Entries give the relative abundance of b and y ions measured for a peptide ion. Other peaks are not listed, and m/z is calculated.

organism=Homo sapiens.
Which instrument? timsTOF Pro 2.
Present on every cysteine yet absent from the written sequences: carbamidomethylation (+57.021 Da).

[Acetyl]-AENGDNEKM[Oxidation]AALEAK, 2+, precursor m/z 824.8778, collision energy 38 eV
347.193 578 y3
460.277 493 y4
529.189 602 b5
531.314 698 y5
602.351 566 y6
749.386 999 y7
772.274 782 b7
877.481 120 y8
1006.524 686 y9
1047.405 746 b9
1118.442 349 b10
1120.567 265 y10
1189.479 144 b11
1235.594 734 y11
1302.563 759 b12
1431.606 734 b13
1502.643 626 b14

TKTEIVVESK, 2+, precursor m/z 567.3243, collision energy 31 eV
230.150 523 b2
331.198 347 b3
363.187 552 y3
460.240 65 b4
462.256 364 y4
561.324 599 y5
573.324 370 b5
672.393 341 b6
674.408 523 y6
771.461 153 b7
803.451 576 y7
900.504 317 b8
904.499 999 y8
987.536 59 b9
1032.594 206 y9

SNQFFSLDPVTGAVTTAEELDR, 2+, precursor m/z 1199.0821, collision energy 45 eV
477.209 361 b4
624.278 999 b5
661.315 563 y5
711.310 531 b6
732.352 670 y6
824.394 670 b7
934.448 287 y8
939.421 574 b8
1033.516 351 y9
1161.575 106 y11
1458.743 627 y14
1564.764 276 b15
1686.854 255 y16

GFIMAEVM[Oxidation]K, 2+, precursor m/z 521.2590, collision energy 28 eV
294.148 354 y2
318.181 728 b3
393.217 490 y3
449.222 168 b4
522.259 831 y4
593.296 864 y5
724.337 999 y6
748.370 64 b7
837.421 754 y7

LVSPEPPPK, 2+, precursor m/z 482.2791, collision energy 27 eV
213.160 146 b2
244.166 64 y2
300.192 179 b3
341.218 301 y3
438.271 461 y4
526.287 101 b5
567.314 157 y5
623.340 139 b6
664.366 354 y6
720.393 27 b7
751.398 999 y7
850.467 296 y8

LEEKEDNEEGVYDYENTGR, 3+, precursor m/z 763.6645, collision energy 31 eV
243.134 752 b2
372.177 380 b3
447.231 521 y4
494.217 752 b8^2
500.271 88 b4
509.217 619 y8^2
558.751 442 y9^2
576.274 106 y5
587.249 893 b10^2
587.262 911 y10^2
636.783 999 b11^2
718.315 575 b12^2
739.337 442 y6
775.828 566 b13^2
854.364 416 y7
857.360 460 b14^2
987.427 380 b8
1017.427 734 y8
1029.427 88 b17^2
1116.469 442 b9
1116.496 398 y9
1173.491 566 b10
1173.517 345 y10
1272.559 336 b11

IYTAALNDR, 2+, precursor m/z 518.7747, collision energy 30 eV
378.202 772 b3
404.189 425 y3
517.273 453 y4
520.277 631 b5
588.310 588 y5
659.347 241 y6
760.395 999 y7
923.458 581 y8

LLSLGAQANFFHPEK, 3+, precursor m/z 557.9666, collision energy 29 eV
227.175 307 b2
314.207 270 b3
373.208 999 y3
459.727 396 y7^2
510.267 581 y4
555.350 307 b6
559.275 53 y9^2
594.793 449 y10^2
623.304 476 y11^2
657.336 529 y5
679.846 439 y12^2
683.409 190 b7
723.362 740 y13^2
754.446 106 b8
779.904 211 y14^2
804.404 238 y6
918.447 523 y7
989.484 497 y8
1117.542 254 y9
1188.580 143 y10
1245.601 270 y11

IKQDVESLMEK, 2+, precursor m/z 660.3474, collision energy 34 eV
242.186 572 b2
370.245 766 b3
485.272 592 b4
584.340 427 b5
607.312 446 y5
736.355 485 y6
800.415 989 b7
835.423 621 y7
913.499 204 b8
950.450 359 y8
1044.539 999 b9
1078.509 931 y9
1206.604 330 y10

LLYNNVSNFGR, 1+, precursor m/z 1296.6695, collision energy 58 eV
379.209 602 y3
580.284 793 y5
717.393 309 b6
793.395 955 y7
918.468 573 b8
1065.536 999 b9